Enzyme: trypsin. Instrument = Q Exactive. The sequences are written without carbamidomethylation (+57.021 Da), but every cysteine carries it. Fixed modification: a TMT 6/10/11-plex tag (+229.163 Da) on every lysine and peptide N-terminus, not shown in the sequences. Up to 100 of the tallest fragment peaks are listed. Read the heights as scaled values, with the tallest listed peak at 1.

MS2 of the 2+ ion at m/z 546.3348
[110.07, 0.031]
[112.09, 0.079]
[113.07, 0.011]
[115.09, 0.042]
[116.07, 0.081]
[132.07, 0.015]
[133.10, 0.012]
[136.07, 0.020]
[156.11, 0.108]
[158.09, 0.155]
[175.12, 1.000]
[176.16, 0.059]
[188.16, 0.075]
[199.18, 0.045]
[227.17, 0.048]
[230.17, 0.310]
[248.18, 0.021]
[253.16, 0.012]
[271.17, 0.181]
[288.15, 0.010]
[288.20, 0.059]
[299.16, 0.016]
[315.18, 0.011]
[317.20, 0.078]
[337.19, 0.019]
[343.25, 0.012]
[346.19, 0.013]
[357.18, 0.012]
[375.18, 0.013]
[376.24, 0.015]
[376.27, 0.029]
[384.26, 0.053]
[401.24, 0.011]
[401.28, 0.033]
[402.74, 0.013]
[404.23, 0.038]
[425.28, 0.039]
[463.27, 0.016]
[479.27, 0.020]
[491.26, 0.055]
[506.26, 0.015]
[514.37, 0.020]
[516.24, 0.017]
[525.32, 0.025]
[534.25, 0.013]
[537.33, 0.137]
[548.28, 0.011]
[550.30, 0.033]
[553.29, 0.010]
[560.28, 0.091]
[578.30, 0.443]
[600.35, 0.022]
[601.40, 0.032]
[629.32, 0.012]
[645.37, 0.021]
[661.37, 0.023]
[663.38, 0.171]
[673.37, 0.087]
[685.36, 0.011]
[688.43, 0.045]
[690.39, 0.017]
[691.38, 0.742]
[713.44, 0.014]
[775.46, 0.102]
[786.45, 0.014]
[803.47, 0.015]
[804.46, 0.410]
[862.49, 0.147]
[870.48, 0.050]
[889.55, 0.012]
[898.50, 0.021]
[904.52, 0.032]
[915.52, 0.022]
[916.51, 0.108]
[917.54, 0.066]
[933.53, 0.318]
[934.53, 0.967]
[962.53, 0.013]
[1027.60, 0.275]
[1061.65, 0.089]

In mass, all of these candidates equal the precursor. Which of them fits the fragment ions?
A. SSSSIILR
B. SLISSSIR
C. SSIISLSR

A - SSSSIILR. Match counts for b and y ions: 14 for A, 6 for B and 6 for C.

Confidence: very high
Matched peaks: immonium R-NH3 = 112.09; y1-NH3 = 158.09; y1 = 175.12; internal II-CO = 199.18; internal II = 227.17; whole tag = 230.17; y2-NH3 = 271.17; internal SSI = 288.15; y2 = 288.20; b1 = 317.20; internal SSSI = 375.18; a2 = 376.24; y3-NH3 = 384.26; internal SSII = 401.24; y3 = 401.28; b2 = 404.23; a3 = 463.27; b3 = 491.26; y4 = 514.37; parent-H2O²⁺ = 537.33; a4 = 550.30; b4-H2O = 560.28; b4 = 578.30; y5 = 601.40; a5 = 663.38; b5-H2O = 673.37; y6 = 688.43; b5 = 691.38; y7 = 775.46; b6-H2O = 786.45; b6 = 804.46; a7 = 889.55; b7 = 917.54